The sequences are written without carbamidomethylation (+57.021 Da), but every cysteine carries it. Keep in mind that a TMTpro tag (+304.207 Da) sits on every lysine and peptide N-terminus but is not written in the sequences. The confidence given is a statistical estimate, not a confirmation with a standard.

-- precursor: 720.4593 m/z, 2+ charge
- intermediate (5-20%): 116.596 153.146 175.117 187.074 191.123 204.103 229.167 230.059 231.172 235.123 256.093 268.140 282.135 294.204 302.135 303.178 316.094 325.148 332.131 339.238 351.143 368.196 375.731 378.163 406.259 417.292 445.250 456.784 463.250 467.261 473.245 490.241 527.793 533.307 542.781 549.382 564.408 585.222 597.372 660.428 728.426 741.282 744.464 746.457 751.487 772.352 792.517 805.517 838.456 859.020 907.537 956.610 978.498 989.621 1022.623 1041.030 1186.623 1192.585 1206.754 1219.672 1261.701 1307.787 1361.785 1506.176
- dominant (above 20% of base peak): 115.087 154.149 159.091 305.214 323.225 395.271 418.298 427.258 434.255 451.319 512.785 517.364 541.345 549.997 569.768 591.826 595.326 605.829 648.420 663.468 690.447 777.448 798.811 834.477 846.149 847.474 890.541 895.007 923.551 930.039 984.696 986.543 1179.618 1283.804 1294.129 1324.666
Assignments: 305.21 [cleaved tag] | 418.30 [b1+] | 451.32 [y1+] | 473.25 [int. VMEL] | 517.36 [b2+] | 648.42 [b3+] | 663.47 [y3+] | 777.45 [b4+] | 792.52 [y4+] | 890.54 [b5+] | 923.55 [y5+] | 989.62 [b6+] | 1022.62 [y6+]
Interpretation: LVMELVK (98%)
Modifications: only the fixed ones
Chemical formula: C54[13C]14H120N10[15N]4O16S
Theoretical neutral mass: 1438.9079 Da
Precursor mass error: -2.6 ppm
Explained intensity: 26%
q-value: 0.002
Cleavage: one end was not made by the enzyme
Residues whose order the peaks leave open: none

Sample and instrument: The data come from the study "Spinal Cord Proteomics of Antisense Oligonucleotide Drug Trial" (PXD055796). Biological source: Homo sapiens. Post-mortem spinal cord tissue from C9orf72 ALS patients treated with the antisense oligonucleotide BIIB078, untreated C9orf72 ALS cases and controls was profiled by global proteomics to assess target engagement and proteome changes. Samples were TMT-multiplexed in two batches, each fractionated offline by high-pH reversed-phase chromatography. The sample: run type: fraction series; material: spinal cord tissue; extract: high-pH reversed-phase peptide fraction; fraction: 24. The digesting enzyme was trypsin. The measurements used Orbitrap Astral as the mass spectrometer and HCD for fragmentation.